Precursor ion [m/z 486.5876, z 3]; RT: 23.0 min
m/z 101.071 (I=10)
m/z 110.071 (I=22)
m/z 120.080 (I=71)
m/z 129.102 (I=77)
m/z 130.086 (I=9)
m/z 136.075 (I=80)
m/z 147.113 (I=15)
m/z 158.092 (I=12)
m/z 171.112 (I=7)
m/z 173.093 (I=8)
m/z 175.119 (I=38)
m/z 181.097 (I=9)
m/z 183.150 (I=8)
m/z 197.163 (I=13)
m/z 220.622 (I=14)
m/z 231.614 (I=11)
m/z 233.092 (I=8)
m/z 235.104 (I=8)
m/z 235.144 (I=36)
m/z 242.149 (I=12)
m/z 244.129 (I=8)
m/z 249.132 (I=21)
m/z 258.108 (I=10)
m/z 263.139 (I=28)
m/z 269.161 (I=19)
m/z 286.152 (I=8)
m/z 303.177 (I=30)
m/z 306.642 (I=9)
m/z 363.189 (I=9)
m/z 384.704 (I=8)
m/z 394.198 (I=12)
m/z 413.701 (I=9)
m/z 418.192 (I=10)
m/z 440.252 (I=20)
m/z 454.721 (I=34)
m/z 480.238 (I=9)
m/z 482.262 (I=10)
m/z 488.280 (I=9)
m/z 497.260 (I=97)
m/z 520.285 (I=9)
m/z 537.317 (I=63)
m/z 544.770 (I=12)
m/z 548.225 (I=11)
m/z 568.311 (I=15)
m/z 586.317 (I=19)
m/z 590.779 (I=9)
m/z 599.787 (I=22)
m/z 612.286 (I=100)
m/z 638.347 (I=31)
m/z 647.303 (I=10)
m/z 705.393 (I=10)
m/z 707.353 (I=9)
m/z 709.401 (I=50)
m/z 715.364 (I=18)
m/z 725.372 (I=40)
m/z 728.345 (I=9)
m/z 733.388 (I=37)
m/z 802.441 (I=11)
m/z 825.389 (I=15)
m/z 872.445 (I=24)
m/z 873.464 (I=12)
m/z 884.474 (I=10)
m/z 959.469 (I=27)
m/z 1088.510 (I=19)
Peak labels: 175.12 (y1); 303.18 (y2); 220.62 (y3^2); 497.26 (y4); 249.13 (y4^2); 612.29 (y5); 306.64 (y5^2); 725.37 (y6); 363.19 (y6^2); 872.45 (y7); 959.47 (y8); 480.24 (y8^2); 1088.51 (y9); 586.32 (b5); 733.39 (b6); 158.09 (y1-17); 286.15 (y2-17); 707.35 (y6-18); 599.79 (y10-18^2); 482.26 (b4-17); 568.31 (b5-18); 705.39 (a6); 242.15 (internal LQ); 258.11 (internal QE); 101.07 (immonium Q); 110.07 (immonium H); 120.08 (immonium F)
Putative peptide: KLQESFLDGHQR (high)
Modifications: none; Elemental formula: C63H100N20O20; Theoretical neutral mass: 1456.7423 Da; Explained intensity: 49%; Bond coverage: 9 of 11; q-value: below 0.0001; Protein: Dynein heavy chain, cytoplasmic (TGME49_294550, S8FCG7); Position in protein: 644-655; Species: Toxoplasma gondii; Precursor neutral mass: 1456.741 Da; Stretches of unproven order: K1-Q3

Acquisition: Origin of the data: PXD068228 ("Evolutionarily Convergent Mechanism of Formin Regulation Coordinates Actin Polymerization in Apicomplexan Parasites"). This one is from Toxoplasma gondii ME49. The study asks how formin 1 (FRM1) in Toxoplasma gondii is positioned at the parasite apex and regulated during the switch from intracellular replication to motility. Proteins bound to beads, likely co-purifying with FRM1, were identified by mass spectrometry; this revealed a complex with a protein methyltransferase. Sample conditions: strain: ME49; extract: in-gel tryptic digest. The peptides come from proteins digested with trypsin. Instrument | Orbitrap Eclipse.